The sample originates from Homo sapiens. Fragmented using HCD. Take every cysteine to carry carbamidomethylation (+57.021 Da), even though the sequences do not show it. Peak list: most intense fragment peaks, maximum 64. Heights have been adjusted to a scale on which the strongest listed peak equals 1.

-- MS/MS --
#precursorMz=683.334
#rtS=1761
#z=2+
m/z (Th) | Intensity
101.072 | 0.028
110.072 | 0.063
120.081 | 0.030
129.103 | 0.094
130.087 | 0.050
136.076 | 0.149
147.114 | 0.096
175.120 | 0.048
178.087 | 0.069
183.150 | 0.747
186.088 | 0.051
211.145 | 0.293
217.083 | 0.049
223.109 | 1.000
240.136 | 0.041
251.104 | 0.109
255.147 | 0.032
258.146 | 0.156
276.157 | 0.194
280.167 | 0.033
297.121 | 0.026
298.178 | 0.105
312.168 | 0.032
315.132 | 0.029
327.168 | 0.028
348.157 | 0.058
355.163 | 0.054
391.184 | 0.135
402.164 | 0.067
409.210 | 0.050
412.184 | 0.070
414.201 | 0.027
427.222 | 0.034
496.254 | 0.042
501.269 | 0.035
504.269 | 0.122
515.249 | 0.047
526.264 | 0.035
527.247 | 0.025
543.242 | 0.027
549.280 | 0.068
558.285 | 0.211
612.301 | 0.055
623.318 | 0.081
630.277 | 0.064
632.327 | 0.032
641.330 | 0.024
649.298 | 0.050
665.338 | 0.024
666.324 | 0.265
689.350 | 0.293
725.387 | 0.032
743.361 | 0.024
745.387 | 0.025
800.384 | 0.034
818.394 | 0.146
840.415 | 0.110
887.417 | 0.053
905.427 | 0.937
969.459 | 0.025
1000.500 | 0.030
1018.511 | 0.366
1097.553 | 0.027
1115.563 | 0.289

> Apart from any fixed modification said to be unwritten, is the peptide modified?
Affirmative: deamidation on Q11.

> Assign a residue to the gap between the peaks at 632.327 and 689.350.
Observed 57.023, residue mass 57.021, matched to glycine (G).

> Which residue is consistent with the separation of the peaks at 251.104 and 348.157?
Observed 97.053, residue mass 97.053, matched to proline (P).

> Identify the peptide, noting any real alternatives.
- SYPLSEGQLDQ(deam)K: 0.99

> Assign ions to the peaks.
101.072 -> imm. Q, 129.103 -> y1-H2O, 130.087 -> y1-NH3, 136.076 -> imm. Y, 147.114 -> y1, 183.150 -> internal PL-CO, 186.088 -> internal GQ, 211.145 -> internal PL, 217.083 -> internal SE, 223.109 -> a2, 251.104 -> b2, 258.146 -> y2-H2O, 276.157 -> y2, 280.167 -> internal PLS-H2O, 297.121 -> internal EGQ-H2O, 298.178 -> internal PLS, 315.132 -> internal EGQ, 348.157 -> b3, 391.184 -> y3, 402.164 -> internal SEGQ, 414.201 -> internal GQLD, 427.222 -> internal PLSE, 504.269 -> y4, 549.280 -> y10-H2O++, 558.285 -> y10++, 612.301 -> internal PLSEGQ, 632.327 -> y5, 689.350 -> y6, 800.384 -> y7-H2O, 818.394 -> y7, 887.417 -> y8-H2O, 905.427 -> y8, 1000.500 -> y9-H2O, 1018.511 -> y9, 1097.553 -> y10-H2O, 1115.563 -> y10

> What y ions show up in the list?
y1, y2, y3, y4, y5, y6, y7, y8, y9 and y10.